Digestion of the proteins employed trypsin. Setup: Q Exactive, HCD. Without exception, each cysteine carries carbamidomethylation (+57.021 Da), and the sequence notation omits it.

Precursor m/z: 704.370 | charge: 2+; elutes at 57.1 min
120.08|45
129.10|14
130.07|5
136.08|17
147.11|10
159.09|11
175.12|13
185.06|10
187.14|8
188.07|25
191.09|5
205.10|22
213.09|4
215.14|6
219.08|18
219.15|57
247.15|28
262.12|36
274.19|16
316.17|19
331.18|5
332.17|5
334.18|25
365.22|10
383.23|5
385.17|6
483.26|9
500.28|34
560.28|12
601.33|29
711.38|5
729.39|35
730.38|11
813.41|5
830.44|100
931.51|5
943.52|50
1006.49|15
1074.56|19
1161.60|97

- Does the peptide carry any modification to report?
  No, nothing to report.

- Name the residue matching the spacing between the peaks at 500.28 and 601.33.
  A residue mass of 101.05, that of threonine (T), matches the observed gap of 101.05.

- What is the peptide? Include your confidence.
  FVSMLTQTPEVR (very strong, 99%)

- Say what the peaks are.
  y1 175.12, y2 274.19, y4 500.28, y5 601.33, y6 729.39, y7 830.44, y8 943.52, y9 1074.56, y10 1161.60, b2 247.15, b3 334.18, y4-NH3 483.26, y6-H2O 711.38, y7-NH3 813.41, b3-H2O 316.17, a2 219.15, int LT-CO 187.14, int SM-CO 191.09, int LT 215.14, int SM 219.08, int SML 332.17, immonium F 120.08

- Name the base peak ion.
  At m/z 830.44 the ion is y7, which denotes the last 7 residues (TQTPEVR), charge 1+.

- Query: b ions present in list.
  b2 and b3.

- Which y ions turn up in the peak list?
  y1, y2, y4, y5, y6, y7, y8, y9 and y10.

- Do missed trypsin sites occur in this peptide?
  No missed cleavages.